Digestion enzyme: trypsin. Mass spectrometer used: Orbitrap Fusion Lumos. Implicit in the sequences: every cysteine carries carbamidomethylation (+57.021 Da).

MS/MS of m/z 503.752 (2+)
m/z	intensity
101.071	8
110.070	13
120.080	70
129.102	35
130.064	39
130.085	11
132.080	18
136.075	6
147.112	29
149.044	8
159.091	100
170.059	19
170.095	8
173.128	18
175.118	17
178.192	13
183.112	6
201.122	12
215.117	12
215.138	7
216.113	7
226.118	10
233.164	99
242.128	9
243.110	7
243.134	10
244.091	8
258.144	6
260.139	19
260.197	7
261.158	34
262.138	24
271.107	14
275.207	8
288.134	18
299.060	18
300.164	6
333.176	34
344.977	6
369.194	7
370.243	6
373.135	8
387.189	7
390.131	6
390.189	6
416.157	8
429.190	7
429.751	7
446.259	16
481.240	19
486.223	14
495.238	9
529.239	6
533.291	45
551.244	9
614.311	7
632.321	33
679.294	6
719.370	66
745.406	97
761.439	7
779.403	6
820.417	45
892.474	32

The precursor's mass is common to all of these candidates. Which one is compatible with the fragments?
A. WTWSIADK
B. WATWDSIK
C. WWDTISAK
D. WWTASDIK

The peptide is WTWSIADK (A).

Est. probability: 0.99
Assigned peaks:
- y1, 147.11
- y2, 262.14
- y3, 333.18
- y4, 446.26
- y5, 533.29
- y6, 719.37
- y7, 820.42
- b2, 288.13
- y1-H2O, 129.10
- y1-NH3, 130.09
- y4-NH3++, 215.12
- y5-H2O++, 258.14
- a2, 260.14
- p-NH3++, 495.24
- internal-SIAD, 387.19
- immonium W, 159.09